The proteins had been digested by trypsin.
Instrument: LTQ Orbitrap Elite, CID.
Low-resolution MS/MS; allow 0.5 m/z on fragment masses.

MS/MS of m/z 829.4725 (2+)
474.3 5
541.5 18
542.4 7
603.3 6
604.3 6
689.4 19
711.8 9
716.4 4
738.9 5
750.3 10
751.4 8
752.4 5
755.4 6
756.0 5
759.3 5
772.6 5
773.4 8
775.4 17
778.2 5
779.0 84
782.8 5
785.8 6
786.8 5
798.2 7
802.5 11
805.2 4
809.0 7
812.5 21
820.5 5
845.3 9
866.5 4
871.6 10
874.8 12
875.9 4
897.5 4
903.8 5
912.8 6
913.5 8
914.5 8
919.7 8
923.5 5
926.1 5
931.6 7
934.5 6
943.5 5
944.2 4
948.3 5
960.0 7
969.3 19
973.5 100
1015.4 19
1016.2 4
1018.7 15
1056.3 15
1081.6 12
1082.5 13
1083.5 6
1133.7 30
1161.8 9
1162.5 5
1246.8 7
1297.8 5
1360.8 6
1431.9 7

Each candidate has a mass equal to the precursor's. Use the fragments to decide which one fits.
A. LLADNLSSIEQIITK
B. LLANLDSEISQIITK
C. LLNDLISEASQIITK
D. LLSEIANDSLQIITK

The answer is LLANLDSEISQIITK, option B. For the b and y ions, the match counts are 9 for A, 14 for B, 8 for C and 8 for D.

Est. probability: 99%
Peaks accounted for:
| m/z | ion |
|---|---|
| 474.3 | y4 |
| 689.4 | y6 |
| 716.4 | y13^2 |
| 802.5 | y7 |
| 820.5 | prec-18^2 |
| 913.5 | y8-18 |
| 931.6 | y8 |
| 969.3 | b9 |
| 1018.7 | y9 |
| 1133.7 | y10 |
| 1246.8 | y11 |
| 1297.8 | b12 |
| 1360.8 | y12 |
| 1431.9 | y13 |